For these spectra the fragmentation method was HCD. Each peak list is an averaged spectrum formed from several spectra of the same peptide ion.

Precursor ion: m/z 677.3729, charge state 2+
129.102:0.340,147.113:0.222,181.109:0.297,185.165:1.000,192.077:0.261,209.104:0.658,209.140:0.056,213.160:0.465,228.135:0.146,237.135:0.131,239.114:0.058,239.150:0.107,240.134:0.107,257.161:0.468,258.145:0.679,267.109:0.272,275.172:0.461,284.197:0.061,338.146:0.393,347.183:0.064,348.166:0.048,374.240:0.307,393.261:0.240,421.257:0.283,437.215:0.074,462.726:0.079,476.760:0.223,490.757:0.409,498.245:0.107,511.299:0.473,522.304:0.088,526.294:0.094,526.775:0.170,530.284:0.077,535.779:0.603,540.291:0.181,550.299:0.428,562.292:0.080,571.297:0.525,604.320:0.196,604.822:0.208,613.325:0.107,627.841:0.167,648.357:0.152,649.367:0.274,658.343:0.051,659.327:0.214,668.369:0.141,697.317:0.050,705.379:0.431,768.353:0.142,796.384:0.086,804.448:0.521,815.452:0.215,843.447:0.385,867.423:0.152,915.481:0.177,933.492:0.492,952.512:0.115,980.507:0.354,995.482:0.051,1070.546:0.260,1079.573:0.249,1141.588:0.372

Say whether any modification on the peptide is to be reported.
No, there is none to report.

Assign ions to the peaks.
  147.113 y1 +K
  275.172 y2 +Q
  374.240 y3 +V
  511.299 y4 +H
  648.357 y5 +H
  705.379 y6 +G
  804.448 y7 +V
  933.492 y8 +E
  1070.546 y9 +H
  535.779 y9++
  1141.588 y10 +A
  571.297 y10++
  627.841 y11++ +I
  213.160 b2 +VI
  284.197 b3 +A
  421.257 b4 +H
  550.299 b5 +E
  649.367 b6 +V
  843.447 b8 +GH
  980.507 b9 +H
  490.757 b9++
  1079.573 b10 +V
  540.291 b10++
  604.320 b11++ +Q
  129.102 y1-H2O
  257.161 y2-H2O
  258.145 y2-NH3
  915.481 y8-H2O
  526.775 y9-H2O++
  562.292 y10-H2O++
  185.165 a2
  393.261 a4
  522.304 a5
  815.452 a8
  952.512 a9
  668.369 precursor-H2O++
  181.109 internal-AH-CO
  209.104 internal-AH
  209.140 internal-HV-CO
  228.135 internal-VQ
  237.135 internal-HV
  239.114 internal-HE-CO
  267.109 internal-HE
  338.146 internal-AHE
  437.215 internal-AHEV
  604.822 b11++ M+1

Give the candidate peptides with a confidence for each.
VIAHEVGHHVQK
Confidence: very strong